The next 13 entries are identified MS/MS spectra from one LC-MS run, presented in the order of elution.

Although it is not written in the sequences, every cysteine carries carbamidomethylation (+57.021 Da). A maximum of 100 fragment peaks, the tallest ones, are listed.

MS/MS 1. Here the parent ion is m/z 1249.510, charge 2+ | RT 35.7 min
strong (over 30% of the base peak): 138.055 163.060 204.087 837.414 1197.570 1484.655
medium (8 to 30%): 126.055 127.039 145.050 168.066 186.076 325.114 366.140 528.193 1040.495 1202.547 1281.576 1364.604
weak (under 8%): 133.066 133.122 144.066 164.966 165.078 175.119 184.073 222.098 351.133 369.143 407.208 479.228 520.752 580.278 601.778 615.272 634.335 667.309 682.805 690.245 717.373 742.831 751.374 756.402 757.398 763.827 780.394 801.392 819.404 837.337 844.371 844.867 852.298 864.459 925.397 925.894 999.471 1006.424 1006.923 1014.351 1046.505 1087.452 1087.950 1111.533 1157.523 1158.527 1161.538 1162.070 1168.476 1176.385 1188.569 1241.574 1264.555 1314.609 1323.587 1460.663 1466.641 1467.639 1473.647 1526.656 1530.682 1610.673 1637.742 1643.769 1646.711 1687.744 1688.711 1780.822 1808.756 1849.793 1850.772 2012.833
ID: DTNGN[Glycan:HexNAc2Hex5]ISTSNMK
Assignment confidence: very likely
Chemical formula: C95H160N18O57S; Bond coverage: 4 of 11; From protein: Dolichyl-diphosphooligosaccharide--protein glycosyltransferase subunit 1 (A0A8R1WP08)
Ion assignments: {"204.087": "oxonium HexNAc", "1484.655": "Y1", "138.055": "oxonium HexNAc fragment", "168.066": "oxonium HexNAc-2H2O", "366.140": "oxonium HexHexNAc", "186.076": "oxonium HexNAc-H2O", "1281.576": "Y0", "528.193": "oxonium Hex2HexNAc", "925.894": "Y3^2 13C", "144.066": "oxonium HexNAc fragment", "667.309": "y6", "1006.923": "Y4^2 13C", "844.867": "Y2^2 13C", "925.397": "Y3^2", "1087.950": "Y5^2 13C", "844.371": "Y2^2", "1006.424": "Y4^2", "742.831": "Y1^2", "1087.452": "Y5^2", "580.278": "y5", "615.272": "b6", "780.394": "y7", "1687.744": "Y2", "479.228": "y4", "1849.793": "Y3"}

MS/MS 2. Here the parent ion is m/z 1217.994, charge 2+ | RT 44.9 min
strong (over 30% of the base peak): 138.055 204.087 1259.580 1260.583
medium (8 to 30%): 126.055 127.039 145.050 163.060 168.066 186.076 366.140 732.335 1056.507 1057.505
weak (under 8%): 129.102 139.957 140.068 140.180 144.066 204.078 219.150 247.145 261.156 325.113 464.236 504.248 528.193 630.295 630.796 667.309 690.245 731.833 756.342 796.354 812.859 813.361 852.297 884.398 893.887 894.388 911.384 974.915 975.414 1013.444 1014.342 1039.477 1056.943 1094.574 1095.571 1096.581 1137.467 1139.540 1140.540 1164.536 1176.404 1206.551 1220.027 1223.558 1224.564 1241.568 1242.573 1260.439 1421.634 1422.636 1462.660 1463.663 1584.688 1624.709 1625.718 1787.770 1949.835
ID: VFEQYEN[Glycan:HexNAc2Hex6]K
Assignment confidence: very likely
Chemical formula: C100H155N13O56; Bond coverage: 4 of 7; From protein: Carboxypeptidase (101740973, A0A8R1WLE0)
Ion assignments: {"1260.583": "Y1 13C", "204.087": "oxonium HexNAc", "1259.580": "Y1", "138.055": "oxonium HexNAc fragment", "168.066": "oxonium HexNAc-2H2O", "1057.505": "Y0 13C", "366.140": "oxonium HexHexNAc", "1056.507": "Y0", "186.076": "oxonium HexNAc-H2O", "732.335": "Y2^2 13C", "813.361": "Y3^2 13C", "1463.663": "Y2 13C", "528.193": "oxonium Hex2HexNAc", "731.833": "Y2^2", "144.066": "oxonium HexNAc fragment", "812.859": "Y3^2", "1462.660": "Y2", "893.887": "Y4^2", "667.309": "b5", "974.915": "Y5^2", "796.354": "b6", "219.150": "a2", "247.145": "b2", "630.295": "Y1^2", "1624.709": "Y3", "504.248": "b4", "129.102": "y1-H2O", "261.156": "y2"}

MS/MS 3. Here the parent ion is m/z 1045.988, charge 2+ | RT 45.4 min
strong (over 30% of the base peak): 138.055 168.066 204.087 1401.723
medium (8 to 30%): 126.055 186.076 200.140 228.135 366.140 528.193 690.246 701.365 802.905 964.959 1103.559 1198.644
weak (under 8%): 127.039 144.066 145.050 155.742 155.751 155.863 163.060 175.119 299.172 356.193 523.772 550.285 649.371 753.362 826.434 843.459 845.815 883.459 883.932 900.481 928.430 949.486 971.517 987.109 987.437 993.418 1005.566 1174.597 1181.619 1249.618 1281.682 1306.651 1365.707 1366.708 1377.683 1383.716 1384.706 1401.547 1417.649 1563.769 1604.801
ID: NLAGPPVN[Glycan:HexNAc2Hex3]STTK
Assignment confidence: very likely
Chemical formula: C85H143N17O43; Bond coverage: 4 of 11; From protein: Hemolin (A0A8R2R828)
Ion assignments: {"1401.723": "Y1", "204.087": "oxonium HexNAc", "138.055": "oxonium HexNAc fragment", "168.066": "oxonium HexNAc-2H2O", "1198.644": "Y0", "186.076": "oxonium HexNAc-H2O", "366.140": "oxonium HexHexNAc", "964.959": "Y4^2", "528.193": "oxonium Hex2HexNAc", "802.905": "Y2^2", "701.365": "Y1^2", "228.135": "b2", "200.140": "a2", "883.932": "Y3^2", "144.066": "oxonium HexNAc fragment", "299.172": "b3", "900.481": "y9", "1604.801": "Y2", "971.517": "y10", "843.459": "y8", "356.193": "b4", "826.434": "y8-NH3", "883.459": "y9-NH3", "550.285": "y5", "649.371": "b7"}

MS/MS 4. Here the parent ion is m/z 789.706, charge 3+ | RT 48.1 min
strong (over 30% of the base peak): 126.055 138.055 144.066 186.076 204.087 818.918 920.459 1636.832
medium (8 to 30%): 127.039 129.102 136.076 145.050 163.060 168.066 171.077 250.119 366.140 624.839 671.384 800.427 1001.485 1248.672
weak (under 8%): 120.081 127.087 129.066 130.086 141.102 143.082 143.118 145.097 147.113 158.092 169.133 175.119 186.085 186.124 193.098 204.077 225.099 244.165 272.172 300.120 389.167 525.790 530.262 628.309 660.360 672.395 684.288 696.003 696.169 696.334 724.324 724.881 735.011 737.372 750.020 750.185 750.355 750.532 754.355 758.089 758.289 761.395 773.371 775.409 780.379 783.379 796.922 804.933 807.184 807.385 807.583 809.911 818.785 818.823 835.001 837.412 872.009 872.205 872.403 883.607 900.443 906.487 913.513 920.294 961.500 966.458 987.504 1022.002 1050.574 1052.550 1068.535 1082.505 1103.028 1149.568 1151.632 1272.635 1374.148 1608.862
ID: STEAPTHIEPTVQAR + O-linked sugar of composition HexNAc2Hex2 (+730.264 Da) (site open)
Assignment confidence: very likely
Ion assignments: {"204.087": "oxonium HexNAc", "818.918": "Y0^2", "920.459": "Y1^2", "186.076": "oxonium HexNAc-H2O", "138.055": "oxonium HexNAc fragment", "144.066": "oxonium HexNAc fragment", "1636.832": "Y0", "168.066": "oxonium HexNAc-2H2O", "366.140": "oxonium HexHexNAc", "624.839": "y11^2", "800.427": "y7", "1248.672": "y11", "671.384": "y6", "171.077": "b2-H2O", "175.119": "y1", "660.360": "y12^2", "913.513": "y8", "837.412": "b8", "966.458": "b9", "1050.574": "y9", "696.334": "a7", "158.092": "y1-NH3", "724.324": "b7", "724.881": "y13^2", "525.790": "y9^2", "389.167": "b4", "300.120": "b3-H2O", "1151.632": "y10", "775.409": "y14^2"}

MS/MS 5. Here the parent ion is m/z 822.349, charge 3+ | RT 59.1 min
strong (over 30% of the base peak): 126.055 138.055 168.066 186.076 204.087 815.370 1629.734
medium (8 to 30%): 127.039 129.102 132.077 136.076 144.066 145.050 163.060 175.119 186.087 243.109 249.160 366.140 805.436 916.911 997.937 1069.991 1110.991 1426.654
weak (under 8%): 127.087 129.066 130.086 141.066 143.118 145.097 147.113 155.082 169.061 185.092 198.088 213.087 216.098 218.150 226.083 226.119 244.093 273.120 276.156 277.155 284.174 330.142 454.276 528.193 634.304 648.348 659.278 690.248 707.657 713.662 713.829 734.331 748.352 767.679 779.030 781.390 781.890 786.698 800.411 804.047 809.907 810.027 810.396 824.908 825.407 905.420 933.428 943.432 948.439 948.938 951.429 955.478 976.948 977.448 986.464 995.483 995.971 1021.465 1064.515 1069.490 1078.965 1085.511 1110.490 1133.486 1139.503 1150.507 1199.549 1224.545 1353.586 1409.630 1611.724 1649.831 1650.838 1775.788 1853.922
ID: YIECINGTAEEK plus an N-glycan near 1038 Da; its composition is open
Assignment confidence: very likely
Ion assignments: {"204.087": "oxonium HexNAc", "138.055": "oxonium HexNAc fragment", "1629.734": "Y1", "815.370": "Y1^2", "186.076": "oxonium HexNAc-H2O", "168.066": "oxonium HexNAc-2H2O", "1426.654": "Y0", "916.911": "Y2^2", "366.140": "oxonium HexHexNAc", "144.066": "oxonium HexNAc fragment", "129.102": "y1-H2O", "249.160": "a2", "136.076": "immonium Y", "997.937": "Y3^2", "951.429": "b8", "1078.965": "Y4^2", "147.113": "y1", "528.193": "oxonium Hex2HexNAc", "634.304": "y6", "277.155": "b2", "1150.507": "y10", "713.829": "Y0^2", "130.086": "y1-NH3", "1775.788": "Y1+Fuc", "748.352": "y7", "1021.465": "y9", "276.156": "y2", "1133.486": "b10-H2O", "273.120": "internal NGT"}

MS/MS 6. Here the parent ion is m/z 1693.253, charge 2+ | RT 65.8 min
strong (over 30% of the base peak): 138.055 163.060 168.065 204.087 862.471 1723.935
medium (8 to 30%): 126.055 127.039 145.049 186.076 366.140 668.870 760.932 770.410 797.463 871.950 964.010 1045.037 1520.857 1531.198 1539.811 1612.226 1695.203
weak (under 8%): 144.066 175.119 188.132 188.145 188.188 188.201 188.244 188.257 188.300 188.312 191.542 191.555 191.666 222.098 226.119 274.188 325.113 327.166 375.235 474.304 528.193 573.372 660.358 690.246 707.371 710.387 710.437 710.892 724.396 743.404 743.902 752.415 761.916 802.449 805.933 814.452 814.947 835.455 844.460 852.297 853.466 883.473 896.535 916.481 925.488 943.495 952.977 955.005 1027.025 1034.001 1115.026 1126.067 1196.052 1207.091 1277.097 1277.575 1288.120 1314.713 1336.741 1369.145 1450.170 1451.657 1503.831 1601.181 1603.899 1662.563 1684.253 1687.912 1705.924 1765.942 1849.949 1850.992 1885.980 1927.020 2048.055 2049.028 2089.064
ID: IAPQTN[Glycan:HexNAc2Hex9]VSHVVTVR
Assignment confidence: very likely
Chemical formula: C136H229N23O75; Bond coverage: 9 of 13; From protein: Translocon-associated protein subunit beta (732862, Q2F5V9)
Ion assignments: {"204.087": "oxonium HexNAc", "1723.935": "Y1", "138.055": "oxonium HexNAc fragment", "862.471": "Y1^2", "168.065": "oxonium HexNAc-2H2O", "186.076": "oxonium HexNAc-H2O", "366.140": "oxonium HexHexNAc", "964.010": "Y2^2", "1520.857": "Y0", "797.463": "y7", "668.870": "y12^2", "760.932": "Y0^2", "1045.037": "Y3^2", "175.119": "y1", "375.235": "y3", "474.304": "y4", "1126.067": "Y4^2", "528.193": "oxonium Hex2HexNAc", "144.066": "oxonium HexNAc fragment", "660.358": "y12-NH3^2", "1207.091": "Y5^2", "1927.020": "Y2", "573.372": "y5", "226.119": "internal PQ", "896.535": "y8", "1336.741": "y12", "710.437": "y6", "2089.064": "Y3", "274.188": "y2", "327.166": "internal PQT", "724.396": "b7", "707.371": "b7-NH3"}

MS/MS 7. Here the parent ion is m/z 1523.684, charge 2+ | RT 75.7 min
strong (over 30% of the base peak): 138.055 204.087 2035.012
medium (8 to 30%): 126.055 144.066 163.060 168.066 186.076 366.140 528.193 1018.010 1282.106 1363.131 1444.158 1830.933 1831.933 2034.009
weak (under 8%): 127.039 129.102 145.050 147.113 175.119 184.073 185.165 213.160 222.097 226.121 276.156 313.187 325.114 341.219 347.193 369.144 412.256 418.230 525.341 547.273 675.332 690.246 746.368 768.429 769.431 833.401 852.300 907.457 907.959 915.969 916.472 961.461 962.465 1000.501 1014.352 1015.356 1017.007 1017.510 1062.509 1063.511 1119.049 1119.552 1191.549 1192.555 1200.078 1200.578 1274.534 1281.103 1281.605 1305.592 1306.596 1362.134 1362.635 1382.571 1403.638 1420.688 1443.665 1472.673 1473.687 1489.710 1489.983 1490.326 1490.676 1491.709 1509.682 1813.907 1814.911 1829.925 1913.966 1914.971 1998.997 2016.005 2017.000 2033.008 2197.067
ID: VLQALN[Glycan:HexNAc2Hex5]ETQSAQEAAEK
Assignment confidence: very likely
Chemical formula: C122H204N24O65; Bond coverage: 15 of 16
Ion assignments: {"204.087": "oxonium HexNAc", "138.055": "oxonium HexNAc fragment", "168.066": "oxonium HexNAc-2H2O", "186.076": "oxonium HexNAc-H2O", "366.140": "oxonium HexHexNAc", "528.193": "oxonium Hex2HexNAc", "144.066": "oxonium HexNAc fragment", "2033.008": "Y1", "833.401": "y8", "1062.509": "y10", "412.256": "b4", "347.193": "y3", "341.219": "b3", "1192.555": "y11 13C", "418.230": "y4", "1829.925": "Y0", "962.465": "y9 13C", "547.273": "y5", "746.368": "y7", "1017.007": "Y1^2", "675.332": "y6", "1191.549": "y11", "961.461": "y9", "276.156": "y2", "525.341": "b5", "147.113": "y1", "1306.596": "y12 13C", "185.165": "a2", "213.160": "b2", "1305.592": "y12", "313.187": "internal LQA", "1489.710": "y14", "129.102": "y1-H2O", "768.429": "b7"}

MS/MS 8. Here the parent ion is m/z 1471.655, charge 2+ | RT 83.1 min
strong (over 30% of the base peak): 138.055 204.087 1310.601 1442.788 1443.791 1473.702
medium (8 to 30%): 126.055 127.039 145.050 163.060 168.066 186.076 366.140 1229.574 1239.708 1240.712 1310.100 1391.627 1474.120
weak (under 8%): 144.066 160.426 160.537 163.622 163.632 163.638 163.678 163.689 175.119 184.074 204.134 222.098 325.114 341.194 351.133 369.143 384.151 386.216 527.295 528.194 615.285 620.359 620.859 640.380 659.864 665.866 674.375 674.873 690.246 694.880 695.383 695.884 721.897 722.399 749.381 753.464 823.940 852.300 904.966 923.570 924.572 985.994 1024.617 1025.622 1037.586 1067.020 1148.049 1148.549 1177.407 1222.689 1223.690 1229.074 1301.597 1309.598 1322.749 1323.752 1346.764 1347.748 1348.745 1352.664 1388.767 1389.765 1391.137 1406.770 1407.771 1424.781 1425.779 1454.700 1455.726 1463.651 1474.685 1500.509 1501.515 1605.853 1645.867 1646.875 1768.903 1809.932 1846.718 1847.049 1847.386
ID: N[Glycan:HexNAc2Hex8]TTGLLLSVHGK
Assignment confidence: very likely
Chemical formula: C118H200N18O67; Bond coverage: 7 of 11; From protein: Laminin subunit alpha (A0A8R2LYW9)
Ion assignments: {"204.087": "oxonium HexNAc", "138.055": "oxonium HexNAc fragment", "1442.788": "Y1", "168.066": "oxonium HexNAc-2H2O", "1240.712": "Y0 13C", "186.076": "oxonium HexNAc-H2O", "1239.708": "Y0", "366.140": "oxonium HexHexNAc", "144.066": "oxonium HexNAc fragment", "527.295": "y5", "528.194": "oxonium Hex2HexNAc", "341.194": "y3", "1646.875": "Y2 13C", "640.380": "y6", "753.464": "y7", "1025.622": "y10 13C", "1024.617": "y10", "924.572": "y9 13C", "620.359": "Y0^2", "1645.867": "Y2", "204.134": "y2", "923.570": "y9", "721.897": "Y1^2"}

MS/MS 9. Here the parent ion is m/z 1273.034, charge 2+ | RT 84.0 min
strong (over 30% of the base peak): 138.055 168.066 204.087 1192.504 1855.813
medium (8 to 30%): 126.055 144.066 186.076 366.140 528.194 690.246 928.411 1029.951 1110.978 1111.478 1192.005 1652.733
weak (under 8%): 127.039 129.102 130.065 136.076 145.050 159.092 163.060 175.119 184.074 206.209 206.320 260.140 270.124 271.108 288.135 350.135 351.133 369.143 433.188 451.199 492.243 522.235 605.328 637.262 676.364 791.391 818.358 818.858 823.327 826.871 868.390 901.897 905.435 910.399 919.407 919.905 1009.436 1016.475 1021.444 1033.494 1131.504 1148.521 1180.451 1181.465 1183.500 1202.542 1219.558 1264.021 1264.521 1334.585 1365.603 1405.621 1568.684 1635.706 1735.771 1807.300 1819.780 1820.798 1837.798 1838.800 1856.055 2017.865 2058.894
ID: WTYADADQNDALN[Glycan:HexNAc2Hex3]R
Assignment confidence: very likely
Chemical formula: C104H157N23O51; Bond coverage: 7 of 13
Ion assignments: {"204.087": "oxonium HexNAc", "138.055": "oxonium HexNAc fragment", "1855.813": "Y1", "168.066": "oxonium HexNAc-2H2O", "1192.504": "Y4^2 13C", "186.076": "oxonium HexNAc-H2O", "928.411": "y8-NH3", "1192.005": "Y4^2", "366.140": "oxonium HexHexNAc", "1111.478": "Y3^2 13C", "528.194": "oxonium Hex2HexNAc", "1029.951": "Y2^2", "1110.978": "Y3^2", "1652.733": "Y0", "144.066": "oxonium HexNAc fragment", "159.092": "immonium W", "175.119": "y1", "433.188": "b3-H2O", "288.135": "b2", "270.124": "b2-H2O", "136.076": "immonium Y", "826.871": "Y0^2", "1365.603": "y12", "1016.475": "y9", "260.140": "a2", "637.262": "b5", "2058.894": "Y2", "1202.542": "y11", "522.235": "b4", "1131.504": "y10", "823.327": "b7", "451.199": "b3", "350.135": "internal YAD", "1180.451": "b10"}

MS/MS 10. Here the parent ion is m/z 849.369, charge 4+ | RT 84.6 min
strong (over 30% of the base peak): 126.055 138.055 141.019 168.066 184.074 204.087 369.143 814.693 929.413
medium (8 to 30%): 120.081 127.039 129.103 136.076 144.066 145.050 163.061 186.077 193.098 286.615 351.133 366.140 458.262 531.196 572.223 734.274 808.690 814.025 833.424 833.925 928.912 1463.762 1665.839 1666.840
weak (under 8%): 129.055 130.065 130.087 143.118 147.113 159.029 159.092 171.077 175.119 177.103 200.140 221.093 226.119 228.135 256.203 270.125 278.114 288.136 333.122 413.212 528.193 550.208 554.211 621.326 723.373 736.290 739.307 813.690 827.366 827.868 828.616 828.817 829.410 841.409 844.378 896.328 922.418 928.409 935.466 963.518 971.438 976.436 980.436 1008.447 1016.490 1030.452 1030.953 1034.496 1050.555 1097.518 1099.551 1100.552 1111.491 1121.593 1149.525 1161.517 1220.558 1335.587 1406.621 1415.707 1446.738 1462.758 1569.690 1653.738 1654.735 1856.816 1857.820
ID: NLN[Glycan:HexNAc4Hex6Fuc1]ASITQYPVDK at M+1
Assignment confidence: very likely
Chemical formula: C138H225N21O76; Bond coverage: 7 of 12; From protein: Tetraspanin (693101, Q2F5V7)
Ion assignments: {"204.087": "oxonium HexNAc", "138.055": "oxonium HexNAc fragment", "168.066": "oxonium HexNAc-2H2O", "186.077": "oxonium HexNAc-H2O", "1666.840": "Y1 13C", "833.925": "Y1^2 13C", "136.076": "immonium Y", "458.262": "y4", "1665.839": "Y1", "366.140": "oxonium HexHexNAc", "833.424": "Y1^2", "144.066": "oxonium HexNAc fragment", "1463.762": "Y0 13C", "129.103": "y1-H2O", "1462.758": "Y0", "621.326": "y5", "200.140": "a2", "1050.555": "y9", "147.113": "y1", "528.193": "oxonium Hex2HexNAc", "1121.593": "y10", "963.518": "y8", "228.135": "b2", "130.087": "y1-NH3", "413.212": "b4"}

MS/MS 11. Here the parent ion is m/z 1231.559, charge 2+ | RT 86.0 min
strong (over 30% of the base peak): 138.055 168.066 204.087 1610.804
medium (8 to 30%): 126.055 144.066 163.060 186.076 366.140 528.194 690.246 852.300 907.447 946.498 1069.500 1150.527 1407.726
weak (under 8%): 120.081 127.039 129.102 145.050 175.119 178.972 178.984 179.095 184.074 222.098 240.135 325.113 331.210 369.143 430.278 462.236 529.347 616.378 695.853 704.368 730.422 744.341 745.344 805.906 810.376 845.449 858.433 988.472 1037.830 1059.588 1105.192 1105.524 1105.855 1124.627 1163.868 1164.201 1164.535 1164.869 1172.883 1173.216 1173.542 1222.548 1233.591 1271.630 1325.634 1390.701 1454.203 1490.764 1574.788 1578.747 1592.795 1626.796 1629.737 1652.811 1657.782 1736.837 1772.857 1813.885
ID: FSNITDNSVVGVR carrying about 1054 Da of N-glycan of unsettled composition
Assignment confidence: very likely
Ion assignments: {"204.087": "oxonium HexNAc", "1610.804": "Y1", "138.055": "oxonium HexNAc fragment", "168.066": "oxonium HexNAc-2H2O", "186.076": "oxonium HexNAc-H2O", "366.140": "oxonium HexHexNAc", "1150.527": "Y5^2", "1407.726": "Y0", "1069.500": "Y4^2", "946.498": "y9", "528.194": "oxonium Hex2HexNAc", "144.066": "oxonium HexNAc fragment", "907.447": "Y2^2", "730.422": "y7", "805.906": "Y1^2", "988.472": "Y3^2", "175.119": "y1", "331.210": "y3", "845.449": "y8", "120.081": "immonium F", "1813.885": "Y2", "430.278": "y4", "1059.588": "y10", "616.378": "y6", "462.236": "b4", "704.368": "Y0^2", "529.347": "y5"}

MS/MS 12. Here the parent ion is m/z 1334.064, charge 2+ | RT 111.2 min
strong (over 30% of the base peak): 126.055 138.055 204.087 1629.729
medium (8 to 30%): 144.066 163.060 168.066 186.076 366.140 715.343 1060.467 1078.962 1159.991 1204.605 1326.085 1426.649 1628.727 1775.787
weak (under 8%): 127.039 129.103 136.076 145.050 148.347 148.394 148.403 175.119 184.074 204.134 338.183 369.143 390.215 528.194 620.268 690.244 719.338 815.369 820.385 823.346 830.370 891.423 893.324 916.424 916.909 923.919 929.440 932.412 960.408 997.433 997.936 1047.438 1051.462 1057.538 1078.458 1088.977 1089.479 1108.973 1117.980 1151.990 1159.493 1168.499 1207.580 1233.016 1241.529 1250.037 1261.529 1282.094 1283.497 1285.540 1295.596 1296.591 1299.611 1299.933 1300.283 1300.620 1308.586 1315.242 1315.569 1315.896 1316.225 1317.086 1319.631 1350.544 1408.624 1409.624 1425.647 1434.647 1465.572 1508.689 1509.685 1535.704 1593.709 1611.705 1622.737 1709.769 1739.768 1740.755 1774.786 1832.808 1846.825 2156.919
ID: FWSNATVDDWGK, glycosylated (about 1241 Da of glycan, composition uncertain)
Assignment confidence: very likely
Ion assignments: {"204.087": "oxonium HexNAc", "138.055": "oxonium HexNAc fragment", "168.066": "oxonium HexNAc-2H2O", "186.076": "oxonium HexNAc-H2O", "1628.727": "Y1", "366.140": "oxonium HexHexNAc", "1426.649": "Y0 13C", "144.066": "oxonium HexNAc fragment", "528.194": "oxonium Hex2HexNAc", "1425.647": "Y0", "1774.786": "Y1+Fuc", "1261.529": "b11-H2O", "129.103": "y1-H2O", "620.268": "y5", "1159.493": "Y5^2", "820.385": "y7", "1078.458": "Y4^2", "719.338": "y6", "997.433": "Y3^2", "390.215": "y3", "204.134": "y2", "891.423": "y8"}

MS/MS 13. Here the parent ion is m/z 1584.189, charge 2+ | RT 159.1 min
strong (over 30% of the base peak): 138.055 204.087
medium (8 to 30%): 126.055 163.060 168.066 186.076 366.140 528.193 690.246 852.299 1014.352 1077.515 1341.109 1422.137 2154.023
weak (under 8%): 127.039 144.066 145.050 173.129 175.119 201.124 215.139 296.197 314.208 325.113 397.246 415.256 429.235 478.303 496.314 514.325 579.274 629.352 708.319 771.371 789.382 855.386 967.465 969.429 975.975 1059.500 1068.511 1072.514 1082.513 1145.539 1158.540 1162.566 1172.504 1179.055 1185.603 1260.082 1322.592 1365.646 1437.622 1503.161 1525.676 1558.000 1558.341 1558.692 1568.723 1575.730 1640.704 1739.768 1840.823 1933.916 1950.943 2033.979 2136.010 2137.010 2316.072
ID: TVLTVDCPWLNFESN[Glycan:HexNAc2Hex5]R
Assignment confidence: very likely
Chemical formula: C132H207N25O62S; Bond coverage: 9 of 15; From protein: Fibrohexamerin (P25, P04148)
Ion assignments: {"204.087": "oxonium HexNAc", "138.055": "oxonium HexNAc fragment", "168.066": "oxonium HexNAc-2H2O", "2154.023": "Y1", "186.076": "oxonium HexNAc-H2O", "366.140": "oxonium HexHexNAc", "1077.515": "Y1^2", "528.193": "oxonium Hex2HexNAc", "1341.109": "Y4^2", "1422.137": "Y5^2", "1179.055": "Y2^2", "201.124": "b2", "1260.082": "Y3^2", "144.066": "oxonium HexNAc fragment", "173.129": "a2", "397.246": "b4-H2O", "1950.943": "Y0", "496.314": "b5-H2O", "415.256": "b4", "314.208": "b3", "771.371": "b7-H2O", "629.352": "b6", "175.119": "y1", "975.975": "Y0^2", "429.235": "internal LTVD", "789.382": "b7", "215.139": "internal LT", "1185.603": "b10", "1162.566": "y9", "296.197": "b3-H2O", "514.325": "b5", "1322.592": "y10", "1145.539": "y9-NH3", "1072.514": "b9", "1437.622": "y11"}

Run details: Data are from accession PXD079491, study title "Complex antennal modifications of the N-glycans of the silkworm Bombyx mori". The sample material stems from Bombyx mori. Silkworm proteins, HILIC-enriched and trypsin-digested in solution (or gel bands in-gel digested), run on an Ultimate 3000 nano-HPLC with PepMap precolumn and a Q Exactive HF by LC-MS/MS. Sample details: extract: HILIC glycopeptide enrichment, trypsin in-solution digest. Proteolytic enzyme: trypsin. Run on Q Exactive HF, fragmented with HCD.